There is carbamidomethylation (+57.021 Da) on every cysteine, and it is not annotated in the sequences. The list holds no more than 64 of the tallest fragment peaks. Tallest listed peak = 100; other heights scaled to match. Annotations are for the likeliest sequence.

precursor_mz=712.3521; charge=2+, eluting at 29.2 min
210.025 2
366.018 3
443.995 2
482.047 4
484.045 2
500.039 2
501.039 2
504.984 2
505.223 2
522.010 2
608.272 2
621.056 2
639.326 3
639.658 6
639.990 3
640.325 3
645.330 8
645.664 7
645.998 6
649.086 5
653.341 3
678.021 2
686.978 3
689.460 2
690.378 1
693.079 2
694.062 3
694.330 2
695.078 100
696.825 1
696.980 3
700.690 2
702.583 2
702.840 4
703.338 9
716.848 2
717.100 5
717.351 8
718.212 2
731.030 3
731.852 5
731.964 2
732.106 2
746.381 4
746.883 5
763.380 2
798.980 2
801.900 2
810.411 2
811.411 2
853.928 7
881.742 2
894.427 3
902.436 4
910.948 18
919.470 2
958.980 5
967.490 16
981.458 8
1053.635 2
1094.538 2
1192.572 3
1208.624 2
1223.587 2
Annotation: 763.380 -> y7; 894.427 -> y8; 981.458 -> y9; 1094.538 -> y10; 1223.587 -> y11
Best hit: LSEISMDSAIETK (prob. 90%)
Calculated mass: 1422.6912 Da; Precursor mass error: -1.1 ppm; Matched intensity: 5%; Cleavages seen: 5 of 12; Species: Staphylococcus aureus; Observed mass: 1422.690 Da; Order not shown by the fragments: L1-S2, D7-K13

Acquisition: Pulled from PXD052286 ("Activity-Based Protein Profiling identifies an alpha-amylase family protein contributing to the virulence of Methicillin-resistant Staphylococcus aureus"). Sample species: Staphylococcus aureus. Proteins were digested with trypsin. Which instrument and fragmentation? LTQ Orbitrap and CID.